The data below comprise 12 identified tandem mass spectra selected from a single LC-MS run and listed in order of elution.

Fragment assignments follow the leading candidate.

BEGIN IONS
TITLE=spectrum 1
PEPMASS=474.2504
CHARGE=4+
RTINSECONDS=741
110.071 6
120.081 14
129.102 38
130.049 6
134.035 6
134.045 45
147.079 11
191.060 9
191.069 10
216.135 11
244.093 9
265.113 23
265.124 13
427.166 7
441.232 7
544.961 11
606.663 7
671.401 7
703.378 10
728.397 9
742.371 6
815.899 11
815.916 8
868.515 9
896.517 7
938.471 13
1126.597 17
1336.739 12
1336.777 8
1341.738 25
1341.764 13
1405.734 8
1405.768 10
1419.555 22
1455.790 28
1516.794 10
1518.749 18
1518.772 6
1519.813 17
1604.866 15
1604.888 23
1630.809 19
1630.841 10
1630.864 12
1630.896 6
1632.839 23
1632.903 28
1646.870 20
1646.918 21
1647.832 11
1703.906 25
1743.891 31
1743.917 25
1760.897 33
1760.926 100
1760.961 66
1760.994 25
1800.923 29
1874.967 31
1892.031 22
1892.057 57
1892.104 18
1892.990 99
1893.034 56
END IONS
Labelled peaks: {"y1": 134.045, "y2": 191.069, "b2": 216.135, "b7": 868.515, "b11": 1405.734, "b11++": 703.378, "b13": 1646.870, "b14": 1703.906, "b15": 1760.926, "b11-CH4SO": 1341.738, "b15-NH3": 1743.891, "internal FHR": 441.232, "immonium H": 110.071, "immonium F": 120.081}
Best candidate: SKFHRVIKDFM[Oxidation]IQGGD
Conf.: 90%
Observed mass: 1892.972 Da; Stretches of unproven order: S1-K2, F3-I7, K8-M11, I12-Q13

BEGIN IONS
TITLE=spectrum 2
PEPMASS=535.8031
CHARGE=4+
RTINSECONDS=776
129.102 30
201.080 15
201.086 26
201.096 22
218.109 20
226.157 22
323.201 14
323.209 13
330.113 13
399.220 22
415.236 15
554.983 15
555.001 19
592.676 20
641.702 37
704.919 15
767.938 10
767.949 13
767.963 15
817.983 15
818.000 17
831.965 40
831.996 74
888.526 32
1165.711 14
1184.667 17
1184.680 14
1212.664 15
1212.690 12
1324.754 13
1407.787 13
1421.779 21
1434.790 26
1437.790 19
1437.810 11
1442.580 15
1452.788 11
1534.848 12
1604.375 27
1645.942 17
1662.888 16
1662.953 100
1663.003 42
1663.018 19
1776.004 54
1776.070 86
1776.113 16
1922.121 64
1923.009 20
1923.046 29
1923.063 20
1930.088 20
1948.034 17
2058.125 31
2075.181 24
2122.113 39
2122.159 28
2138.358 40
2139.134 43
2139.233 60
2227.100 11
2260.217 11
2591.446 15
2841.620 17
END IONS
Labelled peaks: {"y2": 218.109, "b2": 226.157, "b3": 323.209, "b13": 1452.788, "b15": 1662.953, "b15++": 831.996, "b15+++": 554.983, "b16": 1776.070, "b16++": 888.526, "b16+++": 592.676, "b17": 1923.063, "b17+++": 641.702, "y2-NH3": 201.086, "b13-H2O": 1434.790, "b15-NH3": 1645.942}
Best candidate: KPPKPVSKMRMATPLLM[Oxidation]QA
Conf.: 90%
Protein match: HLA class II histocompatibility antigen gamma chain (CD74, P04233); Observed mass: 2139.183 Da; Stretches of unproven order: K1-P2, K4-T13, P14-L15, Q18-A19

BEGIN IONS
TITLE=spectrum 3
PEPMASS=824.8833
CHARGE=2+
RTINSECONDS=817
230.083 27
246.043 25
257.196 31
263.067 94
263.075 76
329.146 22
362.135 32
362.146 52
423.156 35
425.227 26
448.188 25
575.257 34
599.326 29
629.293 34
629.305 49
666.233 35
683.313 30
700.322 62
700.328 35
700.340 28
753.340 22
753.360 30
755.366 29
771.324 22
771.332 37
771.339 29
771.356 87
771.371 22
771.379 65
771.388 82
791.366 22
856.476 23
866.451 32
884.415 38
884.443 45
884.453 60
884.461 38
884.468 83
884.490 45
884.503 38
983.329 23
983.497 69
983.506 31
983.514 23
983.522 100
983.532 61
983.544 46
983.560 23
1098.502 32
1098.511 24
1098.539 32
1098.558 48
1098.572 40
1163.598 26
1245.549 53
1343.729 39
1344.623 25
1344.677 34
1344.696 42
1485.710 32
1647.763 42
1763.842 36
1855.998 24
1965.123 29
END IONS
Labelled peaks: {"y6": 666.233, "b5": 629.293, "b6": 700.328, "b7": 771.356, "b8": 884.443, "b9": 983.514, "b10": 1098.539, "b11": 1245.549, "b12": 1344.623, "b6-NH3": 683.313, "b7-H2O": 753.360, "b8-H2O": 866.451}
Best candidate: KDQQEAALVDM[Oxidation]VNDG
Conf.: 99%
Protein match: Glutathione S-transferase P (GSTP1, P09211); Observed mass: 1647.752 Da; Stretches of unproven order: K1-E5, N13-G15

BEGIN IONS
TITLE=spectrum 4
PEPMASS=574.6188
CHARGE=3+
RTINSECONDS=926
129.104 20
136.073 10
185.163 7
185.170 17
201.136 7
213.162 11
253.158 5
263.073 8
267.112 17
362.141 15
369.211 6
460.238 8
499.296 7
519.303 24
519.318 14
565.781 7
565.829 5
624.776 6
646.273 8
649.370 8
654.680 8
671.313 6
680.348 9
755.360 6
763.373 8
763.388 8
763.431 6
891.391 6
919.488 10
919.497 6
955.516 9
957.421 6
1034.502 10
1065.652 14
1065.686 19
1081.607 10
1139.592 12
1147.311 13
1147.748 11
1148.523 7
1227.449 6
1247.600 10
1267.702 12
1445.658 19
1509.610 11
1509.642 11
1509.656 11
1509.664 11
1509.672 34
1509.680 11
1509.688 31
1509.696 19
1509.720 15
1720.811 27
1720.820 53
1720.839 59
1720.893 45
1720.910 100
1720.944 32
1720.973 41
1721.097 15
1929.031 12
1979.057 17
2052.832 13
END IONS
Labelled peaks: {"y4": 519.303, "y6": 763.373, "y8": 919.488, "y8++": 460.238, "y9": 1034.502, "y10": 1148.523, "y11": 1247.600, "y13": 1509.664, "y13++": 755.360, "b2": 213.162, "y1-H2O": 129.104, "y10-H2O++": 565.781, "y13-CH4SO": 1445.658, "b6-NH3": 671.313, "a2": 185.163}
Best candidate: LVDM[Oxidation]VNDGVEDLRCK
Conf.: 90%
Protein match: Glutathione S-transferase P (GSTP1, P09211); Observed mass: 1720.835 Da; Stretches of unproven order: L1-V2, D3-M4, G8-V9, E10-D11, L12-K15

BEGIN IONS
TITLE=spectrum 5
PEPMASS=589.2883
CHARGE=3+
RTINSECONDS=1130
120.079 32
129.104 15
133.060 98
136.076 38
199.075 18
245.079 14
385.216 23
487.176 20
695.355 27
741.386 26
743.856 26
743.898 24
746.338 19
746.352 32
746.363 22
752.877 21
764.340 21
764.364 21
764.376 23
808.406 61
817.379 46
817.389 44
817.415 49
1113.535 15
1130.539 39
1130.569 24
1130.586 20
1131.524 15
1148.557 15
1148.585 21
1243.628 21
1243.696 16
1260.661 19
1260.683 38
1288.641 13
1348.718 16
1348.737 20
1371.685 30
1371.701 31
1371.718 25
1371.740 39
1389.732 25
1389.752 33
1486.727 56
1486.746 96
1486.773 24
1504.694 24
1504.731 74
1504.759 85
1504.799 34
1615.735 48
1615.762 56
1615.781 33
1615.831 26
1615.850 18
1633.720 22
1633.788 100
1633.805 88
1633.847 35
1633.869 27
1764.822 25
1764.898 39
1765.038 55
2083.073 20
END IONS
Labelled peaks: {"y1": 133.060, "b6": 764.364, "b9": 1148.557, "b11": 1389.732, "b11++": 695.355, "b12": 1504.731, "b12++": 752.877, "b13": 1633.788, "b13++": 817.389, "y2-NH3": 245.079, "y4-H2O": 487.176, "b2-H2O": 199.075, "b6-H2O": 746.352, "b9-H2O": 1130.569, "b9-NH3": 1131.524, "b10-H2O": 1243.628, "b11-H2O": 1371.701, "b12-H2O": 1486.727, "b12-H2O++": 743.856, "b13-H2O": 1615.762, "b13-H2O++": 808.406, "internal RDI": 385.216, "immonium Y": 136.076}
Best candidate: ESLYRDIRDIQDEN
Conf.: 90%
Protein match: Syntaxin-11 (STX11, O75558); Observed mass: 1764.843 Da; Stretches of unproven order: E1-D6, I7-D9, I10-Q11

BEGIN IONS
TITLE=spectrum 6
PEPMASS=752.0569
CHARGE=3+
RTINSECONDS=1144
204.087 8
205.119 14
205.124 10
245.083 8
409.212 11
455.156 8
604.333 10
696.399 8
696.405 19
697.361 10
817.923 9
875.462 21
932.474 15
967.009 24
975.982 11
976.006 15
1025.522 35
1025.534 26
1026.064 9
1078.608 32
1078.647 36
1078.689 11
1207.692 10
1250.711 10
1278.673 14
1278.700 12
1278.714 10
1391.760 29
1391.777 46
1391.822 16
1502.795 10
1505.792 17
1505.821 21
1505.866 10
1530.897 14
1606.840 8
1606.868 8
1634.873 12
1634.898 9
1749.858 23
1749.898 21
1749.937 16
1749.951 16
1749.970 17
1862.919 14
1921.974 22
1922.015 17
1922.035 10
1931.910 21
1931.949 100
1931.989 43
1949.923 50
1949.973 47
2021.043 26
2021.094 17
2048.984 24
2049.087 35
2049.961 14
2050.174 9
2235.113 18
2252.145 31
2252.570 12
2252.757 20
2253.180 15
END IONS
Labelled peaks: {"y2": 205.119, "b9": 1078.608, "b10++": 604.333, "b11": 1278.700, "b12": 1391.777, "b12++": 696.399, "b13": 1505.821, "b14": 1634.873, "b14++": 817.923, "b15": 1749.898, "b15++": 875.462, "b16++": 932.474, "b17++": 975.982, "b18++": 1025.522, "a11": 1250.711, "a14": 1606.868}
Best candidate: NRPNRLIVDEAINEDNSVVS
Conf.: 99%
Protein match: Transitional endoplasmic reticulum ATPase (VCP, P55072); Observed mass: 2253.149 Da; Stretches of unproven order: N1-D9, V19-S20

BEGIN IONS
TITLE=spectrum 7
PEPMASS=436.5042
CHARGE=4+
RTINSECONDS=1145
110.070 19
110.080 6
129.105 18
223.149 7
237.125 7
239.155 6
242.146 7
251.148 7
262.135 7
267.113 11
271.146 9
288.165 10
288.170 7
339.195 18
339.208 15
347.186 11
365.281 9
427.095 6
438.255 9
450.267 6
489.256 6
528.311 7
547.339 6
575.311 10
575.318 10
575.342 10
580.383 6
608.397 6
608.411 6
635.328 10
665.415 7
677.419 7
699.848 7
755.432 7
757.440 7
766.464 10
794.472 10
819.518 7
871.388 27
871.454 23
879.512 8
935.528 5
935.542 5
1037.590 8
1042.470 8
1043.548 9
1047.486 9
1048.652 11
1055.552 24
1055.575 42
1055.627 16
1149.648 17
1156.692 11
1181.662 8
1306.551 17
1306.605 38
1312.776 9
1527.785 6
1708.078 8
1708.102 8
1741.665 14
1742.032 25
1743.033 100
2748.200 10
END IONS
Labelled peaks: {"y2": 262.135, "y9": 1055.575, "y9++": 528.311, "b3": 339.208, "b4": 438.255, "b5": 575.342, "b5++": 288.170, "b9-NH3": 1037.590, "a5": 547.339, "immonium H": 110.070}
Best candidate: PLQVHLPLRQIGEKD
Conf.: 90%
Protein match: Calcium uniporter protein, mitochondrial (MCU, Q8NE86); Observed mass: 1741.988 Da; Stretches of unproven order: P1-Q3, P7-E13, K14-D15

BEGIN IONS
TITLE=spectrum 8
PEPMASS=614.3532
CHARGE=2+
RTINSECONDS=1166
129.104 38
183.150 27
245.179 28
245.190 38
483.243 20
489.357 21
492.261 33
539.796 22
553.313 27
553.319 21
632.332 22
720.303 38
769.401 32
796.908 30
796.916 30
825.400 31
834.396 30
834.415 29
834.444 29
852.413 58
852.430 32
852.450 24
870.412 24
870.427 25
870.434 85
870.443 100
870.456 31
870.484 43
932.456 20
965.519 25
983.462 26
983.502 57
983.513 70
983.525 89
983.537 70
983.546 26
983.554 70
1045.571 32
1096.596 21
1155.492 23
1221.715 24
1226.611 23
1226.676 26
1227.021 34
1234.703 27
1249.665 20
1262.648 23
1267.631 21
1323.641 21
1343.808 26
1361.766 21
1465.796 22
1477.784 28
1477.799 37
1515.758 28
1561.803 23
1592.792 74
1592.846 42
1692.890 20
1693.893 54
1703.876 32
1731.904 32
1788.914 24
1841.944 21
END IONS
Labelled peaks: {"y2": 245.190, "b7": 553.313, "b9": 769.401, "b10": 870.434, "b11": 983.513, "b11++": 492.261, "b12": 1096.596, "b10-H2O": 852.413, "b11-H2O": 965.519, "b11-H2O++": 483.243, "b12-H2O++": 539.796}
Best candidate: GPAKGAADTTIIL
Conf.: 90%
Protein match: Peroxisomal multifunctional enzyme type 2 (HSD17B4, P51659); Observed mass: 1226.692 Da; Stretches of unproven order: G1-A7, D8-T9

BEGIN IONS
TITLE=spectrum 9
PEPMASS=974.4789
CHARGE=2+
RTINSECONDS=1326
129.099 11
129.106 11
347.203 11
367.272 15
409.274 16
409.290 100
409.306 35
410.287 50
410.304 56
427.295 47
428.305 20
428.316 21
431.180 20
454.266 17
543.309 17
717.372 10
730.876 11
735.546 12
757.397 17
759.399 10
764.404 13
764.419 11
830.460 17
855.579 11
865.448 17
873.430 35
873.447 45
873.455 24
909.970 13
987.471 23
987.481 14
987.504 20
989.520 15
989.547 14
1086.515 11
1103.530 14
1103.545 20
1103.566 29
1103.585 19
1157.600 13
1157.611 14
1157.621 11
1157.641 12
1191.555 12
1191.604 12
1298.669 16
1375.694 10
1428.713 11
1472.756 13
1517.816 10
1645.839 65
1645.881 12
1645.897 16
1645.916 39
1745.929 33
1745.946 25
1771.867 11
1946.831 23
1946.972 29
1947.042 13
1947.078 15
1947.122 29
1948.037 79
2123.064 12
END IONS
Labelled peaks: {"y4": 431.180, "y7": 757.397, "y9": 987.471, "y10": 1086.515, "y11": 1157.600, "y13++": 730.876, "y16": 1745.929, "y16++": 873.447, "b11": 1191.555, "b14": 1517.816, "b14++": 759.399, "b16++": 865.448}
Best candidate: SDVGEFRAVTELGRPDAE
Conf.: 90%
Protein match: HLA class II histocompatibility antigen, DRB1 beta chain (HLA-DRB1, P01911); Observed mass: 1946.943 Da; Stretches of unproven order: S1-D2, V3-E5, F6-R7, T10-E11, L12-R14, P15-D16, A17-E18

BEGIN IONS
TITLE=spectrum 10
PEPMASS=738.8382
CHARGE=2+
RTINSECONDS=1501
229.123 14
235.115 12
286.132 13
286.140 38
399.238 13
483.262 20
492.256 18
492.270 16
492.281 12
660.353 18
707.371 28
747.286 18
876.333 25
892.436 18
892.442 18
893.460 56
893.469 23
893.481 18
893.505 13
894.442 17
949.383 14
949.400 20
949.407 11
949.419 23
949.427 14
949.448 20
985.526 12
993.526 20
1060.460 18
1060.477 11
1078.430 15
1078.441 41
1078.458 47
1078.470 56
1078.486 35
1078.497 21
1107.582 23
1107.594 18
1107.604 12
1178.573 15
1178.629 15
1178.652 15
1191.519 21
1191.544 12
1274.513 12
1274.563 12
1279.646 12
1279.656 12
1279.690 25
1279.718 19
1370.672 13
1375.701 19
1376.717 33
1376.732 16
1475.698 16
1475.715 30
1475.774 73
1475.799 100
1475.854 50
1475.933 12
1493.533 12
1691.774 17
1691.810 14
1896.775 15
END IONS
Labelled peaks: {"y6": 660.353, "y9": 949.407, "y10": 1078.441, "y11": 1191.519, "b3": 286.140, "b4": 399.238, "b12": 1274.513, "y10-H2O": 1060.460}
Best candidate: GDLLECADDRADLA
Conf.: 90%
Observed mass: 1475.662 Da; Stretches of unproven order: G1-L3, C6-D8, D9-D12, L13-A14

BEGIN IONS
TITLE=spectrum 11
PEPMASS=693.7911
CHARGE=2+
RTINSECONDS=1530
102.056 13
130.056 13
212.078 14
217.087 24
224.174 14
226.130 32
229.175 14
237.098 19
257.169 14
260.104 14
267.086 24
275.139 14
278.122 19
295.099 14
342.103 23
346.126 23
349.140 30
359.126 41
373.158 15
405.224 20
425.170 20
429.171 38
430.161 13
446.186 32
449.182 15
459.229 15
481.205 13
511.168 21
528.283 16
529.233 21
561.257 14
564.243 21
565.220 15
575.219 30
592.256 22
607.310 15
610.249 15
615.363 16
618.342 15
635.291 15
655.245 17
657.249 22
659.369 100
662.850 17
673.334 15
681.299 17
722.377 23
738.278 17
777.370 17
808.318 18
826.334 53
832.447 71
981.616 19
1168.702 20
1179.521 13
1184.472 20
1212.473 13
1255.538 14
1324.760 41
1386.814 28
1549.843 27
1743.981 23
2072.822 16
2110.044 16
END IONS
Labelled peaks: {"y5": 561.257, "y7": 777.370, "b2": 217.087, "b3": 346.126, "b5": 610.249, "b7": 826.334, "b10": 1184.472, "b11": 1255.538, "b4-H2O": 429.171, "b5-H2O": 592.256, "b7-H2O": 808.318, "immonium E": 102.056}
Best candidate: TDETYCIDNEAL
Conf.: 90%
Observed mass: 1385.568 Da; Stretches of unproven order: T1-D2, T4-Y5, C6-I7, D8-E10

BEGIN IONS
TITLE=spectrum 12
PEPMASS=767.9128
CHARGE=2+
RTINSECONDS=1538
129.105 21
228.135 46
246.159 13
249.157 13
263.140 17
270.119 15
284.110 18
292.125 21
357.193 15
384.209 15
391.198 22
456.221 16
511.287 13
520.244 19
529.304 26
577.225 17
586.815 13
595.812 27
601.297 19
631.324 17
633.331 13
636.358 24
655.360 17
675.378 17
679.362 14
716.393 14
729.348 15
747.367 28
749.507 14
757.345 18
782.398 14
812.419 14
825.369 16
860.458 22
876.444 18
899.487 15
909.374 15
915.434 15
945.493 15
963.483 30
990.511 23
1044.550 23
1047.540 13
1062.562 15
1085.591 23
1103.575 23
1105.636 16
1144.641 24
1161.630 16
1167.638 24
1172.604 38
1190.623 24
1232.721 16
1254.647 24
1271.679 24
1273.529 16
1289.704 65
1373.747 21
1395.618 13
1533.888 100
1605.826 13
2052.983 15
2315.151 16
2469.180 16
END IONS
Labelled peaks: {"y7": 675.378, "y11": 1144.641, "b2": 228.135, "b3": 391.198, "b6": 747.367, "b7": 860.458, "b9": 1103.575, "b10": 1190.623, "b10++": 595.812, "b11": 1289.704, "y9-H2O": 899.487, "b5-NH3": 601.297, "b6-H2O": 729.348, "b9-H2O": 1085.591, "b10-H2O": 1172.604, "b10-H2O++": 586.815, "b11-H2O": 1271.679, "b11-H2O++": 636.358, "internal YLNE": 520.244}
Best candidate: VQYLNEIKDSVVAG
Conf.: 99%
Protein match: Elongation factor 2 (EEF2, P13639); Observed mass: 1533.811 Da; Stretches of unproven order: V1-Q2, L4-E6, K8-D9, V12-G14

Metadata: Species of origin: Homo sapiens. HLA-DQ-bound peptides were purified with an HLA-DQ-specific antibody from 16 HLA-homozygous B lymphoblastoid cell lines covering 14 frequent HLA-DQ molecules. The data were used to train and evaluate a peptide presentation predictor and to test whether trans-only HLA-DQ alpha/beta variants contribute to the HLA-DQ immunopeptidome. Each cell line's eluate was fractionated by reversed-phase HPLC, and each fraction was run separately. Experimental condition: run type: fraction series; strain: IHW09063; material: HLA-homozygous B lymphoblastoid cells; medium: RPMI with 15% fetal bovine serum and sodium pyruvate; extract: HLA-DQ-bound peptides (SPVL3 antibody affinity eluate); fraction: RP-HPLC fraction 21. The peptides under study were measured in the absence of a protease digestion step. Tandem mass spectra were obtained on TripleTOF 5600.